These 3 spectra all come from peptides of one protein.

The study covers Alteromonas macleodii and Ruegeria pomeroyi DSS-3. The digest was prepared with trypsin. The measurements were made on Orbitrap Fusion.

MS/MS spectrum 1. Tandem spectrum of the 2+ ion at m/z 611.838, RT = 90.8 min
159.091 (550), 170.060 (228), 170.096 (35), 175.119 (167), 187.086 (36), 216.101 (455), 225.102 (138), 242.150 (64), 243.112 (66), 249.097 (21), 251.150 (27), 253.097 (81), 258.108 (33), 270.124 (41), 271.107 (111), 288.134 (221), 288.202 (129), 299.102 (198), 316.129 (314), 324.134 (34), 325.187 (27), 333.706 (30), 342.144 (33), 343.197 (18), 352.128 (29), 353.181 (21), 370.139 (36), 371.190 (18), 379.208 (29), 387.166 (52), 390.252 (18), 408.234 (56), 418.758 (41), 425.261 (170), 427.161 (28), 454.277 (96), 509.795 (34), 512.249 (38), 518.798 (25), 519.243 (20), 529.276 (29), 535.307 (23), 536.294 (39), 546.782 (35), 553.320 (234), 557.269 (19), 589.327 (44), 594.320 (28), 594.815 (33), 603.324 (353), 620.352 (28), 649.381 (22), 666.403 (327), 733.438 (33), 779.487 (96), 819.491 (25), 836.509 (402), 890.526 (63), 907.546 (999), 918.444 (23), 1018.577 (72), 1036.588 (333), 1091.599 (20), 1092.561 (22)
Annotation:
175.119: y1 +R
288.202: y2 +L
425.261: y3 +H
553.320: y4 +Q
666.403: y5 +L
333.706: y5^2
779.487: y6 +L
836.509: y7 +G
418.758: y7^2
907.546: y8 +A
454.277: y8^2
1036.588: y9 +E
518.798: y9^2
316.129: b2 +WE
387.166: b3 +A
557.269: b5 +GL
408.234: y3-NH3
535.307: y4-H2O
536.294: y4-NH3
649.381: y5-NH3
890.526: y8-NH3
1018.577: y9-H2O
509.795: y9-H2O^2
918.444: b8-NH3
288.134: a2
529.276: a5
603.324: p-NH3^2
242.150: int(LQ)
251.150: int(HL)
258.108: int(EAG)
371.190: int(EAGL)
379.208: int(LQH)
159.091: imm(W)
Peptide: WEAGLLQHLR
Match confidence: 99%

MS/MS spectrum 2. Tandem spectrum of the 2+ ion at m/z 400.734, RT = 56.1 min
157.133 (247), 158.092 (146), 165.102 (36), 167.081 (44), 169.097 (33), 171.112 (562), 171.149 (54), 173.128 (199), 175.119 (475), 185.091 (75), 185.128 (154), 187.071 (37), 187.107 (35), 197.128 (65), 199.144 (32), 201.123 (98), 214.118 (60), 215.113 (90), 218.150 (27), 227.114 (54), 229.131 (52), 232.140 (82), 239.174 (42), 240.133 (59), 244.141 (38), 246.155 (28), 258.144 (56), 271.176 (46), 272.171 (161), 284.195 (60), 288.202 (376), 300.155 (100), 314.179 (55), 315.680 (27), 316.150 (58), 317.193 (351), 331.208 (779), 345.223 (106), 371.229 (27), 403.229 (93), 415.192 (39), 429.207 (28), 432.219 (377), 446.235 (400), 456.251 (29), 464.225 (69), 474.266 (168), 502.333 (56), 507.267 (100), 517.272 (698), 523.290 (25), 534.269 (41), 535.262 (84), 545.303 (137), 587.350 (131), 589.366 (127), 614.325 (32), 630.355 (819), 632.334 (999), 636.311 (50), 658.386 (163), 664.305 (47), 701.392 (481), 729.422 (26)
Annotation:
175.119: y1 +R
232.140: y2 +G
331.208: y3 +V
446.235: y4 +D
517.272: y5 +A
630.355: y6 +L
315.680: y6^2
701.392: y7 +A
171.112: b2 +VA
284.195: b3 +L
158.092: y1-NH3
215.113: y2-NH3
314.179: y3-NH3
429.207: y4-NH3
157.133: int(AL-CO)
185.128: int(AL)
187.071: int(AD)
300.155: int(LAD)
Peptide: VALADVGR
Match confidence: 99%

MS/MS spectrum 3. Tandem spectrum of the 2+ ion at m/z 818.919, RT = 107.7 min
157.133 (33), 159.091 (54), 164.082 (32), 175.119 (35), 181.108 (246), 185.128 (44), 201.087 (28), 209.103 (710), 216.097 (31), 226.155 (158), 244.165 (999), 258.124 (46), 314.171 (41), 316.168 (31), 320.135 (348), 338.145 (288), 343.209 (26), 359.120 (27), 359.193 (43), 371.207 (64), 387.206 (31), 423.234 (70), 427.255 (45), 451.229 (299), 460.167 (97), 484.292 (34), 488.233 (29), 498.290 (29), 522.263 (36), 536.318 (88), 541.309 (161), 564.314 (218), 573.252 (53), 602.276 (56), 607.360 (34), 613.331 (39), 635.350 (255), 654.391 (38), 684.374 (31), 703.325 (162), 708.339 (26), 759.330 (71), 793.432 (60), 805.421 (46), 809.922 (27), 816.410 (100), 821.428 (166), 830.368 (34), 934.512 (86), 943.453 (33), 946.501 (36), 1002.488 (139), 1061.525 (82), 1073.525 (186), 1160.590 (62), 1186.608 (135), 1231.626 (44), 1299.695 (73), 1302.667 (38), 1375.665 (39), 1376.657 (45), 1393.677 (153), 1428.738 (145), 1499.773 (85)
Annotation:
244.165: y2 +PK
359.193: y3 +D
488.233: y4 +E
602.276: y5 +N
703.325: y6 +T
816.410: y7 +I
1002.488: y8 +W
1073.525: y9 +A
1186.608: y10 +L
1299.695: y11 +L
1428.738: y12 +E
1499.773: y13 +A
209.103: b2 +HA
338.145: b3 +E
451.229: b4 +L
564.314: b5 +L
635.350: b6 +A
821.428: b7 +W
934.512: b8 +I
1393.677: b12
226.155: y2-H2O
320.135: b3-H2O
1375.665: b12-H2O
1376.657: b12-NH3
181.108: a2
423.234: a4
536.318: a5
793.432: a7
157.133: int(LA-CO)
185.128: int(LA)
201.087: int(AE)
216.097: int(TN)
258.124: int(AW)
314.171: int(AEL)
359.120: int(NED)
371.207: int(LAW)
427.255: int(AELL)
460.167: int(TNED)
484.292: int(LLAW)
159.091: imm(W)
Peptide: HAELLAWITNEDPK
Match confidence: 99%

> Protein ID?
ATP synthase subunit alpha (atpA, Q5LNN9, Ruegeria pomeroyi).

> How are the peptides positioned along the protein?
VALADVGR (458-465), WEAGLLQHLR (466-475), HAELLAWITNEDPK (478-491).

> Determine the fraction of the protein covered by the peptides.
Residue count: 32 covered of 512 total (6%).